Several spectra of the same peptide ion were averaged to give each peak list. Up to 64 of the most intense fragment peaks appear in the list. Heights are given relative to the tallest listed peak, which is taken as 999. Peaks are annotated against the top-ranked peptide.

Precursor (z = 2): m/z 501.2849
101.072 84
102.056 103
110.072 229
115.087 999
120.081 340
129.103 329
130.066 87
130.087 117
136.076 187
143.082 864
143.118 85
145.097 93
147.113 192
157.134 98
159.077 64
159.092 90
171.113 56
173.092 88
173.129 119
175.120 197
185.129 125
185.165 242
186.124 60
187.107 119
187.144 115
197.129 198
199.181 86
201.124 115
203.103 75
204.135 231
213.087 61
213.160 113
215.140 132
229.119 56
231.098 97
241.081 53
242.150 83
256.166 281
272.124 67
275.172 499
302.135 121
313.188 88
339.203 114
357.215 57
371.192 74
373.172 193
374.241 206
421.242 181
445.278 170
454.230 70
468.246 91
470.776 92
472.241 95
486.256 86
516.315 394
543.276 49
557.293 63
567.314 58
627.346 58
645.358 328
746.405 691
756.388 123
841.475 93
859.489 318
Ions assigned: 147.11 y1 +K, 204.14 y2 +G, 275.17 y3 +A, 374.24 y4 +V, 445.28 y5 +A, 516.32 y6 +A, 645.36 y7 +E, 746.41 y8 +T, 859.49 y9 +L, 143.08 b1 +(+43.01)-V, 256.17 b2 +L, 357.22 b3 +T, 486.26 b4 +E, 557.29 b5 +A, 129.10 y1-H2O, 130.09 y1-NH3, 186.12 y2-H2O, 187.11 y2-NH3, 627.35 y7-H2O, 841.48 y9-H2O, 421.24 y9-H2O^2, 339.20 b3-H2O, 468.25 b4-H2O, 115.09 a1, 143.12 AV-CO internal, 171.11 AV internal, 187.14 LT-CO internal, 197.13 LT-H2O internal, 203.10 TE-CO internal, 213.09 TE-H2O internal, 215.14 LT internal, 231.10 TE internal, 242.15 AAV internal, 272.12 EAA internal, 302.14 TEA internal, 313.19 AAVA internal, 371.19 EAAV internal, 373.17 TEAA internal, 102.06 imm(E)
Proposed peptide: (+43.01)-VLTEAAVAGK
Confidence: very high
Could also be: none in contention
Modifications: carbamylation on the N-terminus
Calculated mass: 1000.5553 Da
Intensity explained: 73%
Backbone bonds with an ion: 9 of 9
From protein: DNA-directed RNA polymerase subunit beta' (rpoC, P0A8T7)
Protein positions: 1331-1340
Organism: Escherichia coli

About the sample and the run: The sample comes from Escherichia coli. The peptide ions were fragmented by HCD.